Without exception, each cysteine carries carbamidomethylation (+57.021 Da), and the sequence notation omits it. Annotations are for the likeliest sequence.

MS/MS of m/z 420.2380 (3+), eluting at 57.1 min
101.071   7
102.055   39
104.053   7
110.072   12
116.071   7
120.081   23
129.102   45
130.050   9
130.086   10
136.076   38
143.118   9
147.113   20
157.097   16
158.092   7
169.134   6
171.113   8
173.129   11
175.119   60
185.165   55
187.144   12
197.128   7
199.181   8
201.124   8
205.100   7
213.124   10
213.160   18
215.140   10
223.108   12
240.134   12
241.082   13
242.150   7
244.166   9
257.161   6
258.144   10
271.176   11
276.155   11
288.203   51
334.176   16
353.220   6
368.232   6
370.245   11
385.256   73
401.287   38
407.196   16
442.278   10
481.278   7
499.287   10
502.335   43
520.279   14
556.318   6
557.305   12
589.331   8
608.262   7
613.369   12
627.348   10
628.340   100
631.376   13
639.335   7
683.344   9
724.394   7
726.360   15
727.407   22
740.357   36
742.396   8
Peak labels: y1 +R 175.119, y2 +L 288.203, y3 +L 401.287, y4 +T 502.335, y5 +E 631.376, b2 +KQ 257.161, b3 +L 370.245, b4 +E 499.287, y1-NH3 158.092, y2-NH3 271.176, y5-H2O 613.369, b2-NH3 240.134, b2-H2O²⁺ 120.081, b3-NH3 353.220, b4-H2O 481.278, internal-TL-CO 187.144, internal-TL-H2O 197.128, internal-TL 215.140, internal-QL 242.150, Imm-Q 101.071, Imm-E 102.055
Top hit: KQLEEETLLR
Probability: 99%
Molecular formula: C54H95N15O19 | Precursor mass error: -0.6 ppm | Backbone bonds with an ion: 8 of 9 | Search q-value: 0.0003 | Precursor neutral mass: 1257.692 Da | Stretches of unproven order: K1-Q2

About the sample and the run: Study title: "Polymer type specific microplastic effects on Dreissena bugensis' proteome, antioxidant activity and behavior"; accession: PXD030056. Biological source: Dreissena rostriformis bugensis. Recorded for this sample: material: digestive gland. The protease here was trypsin. Spectra were acquired on Q Exactive HF-X.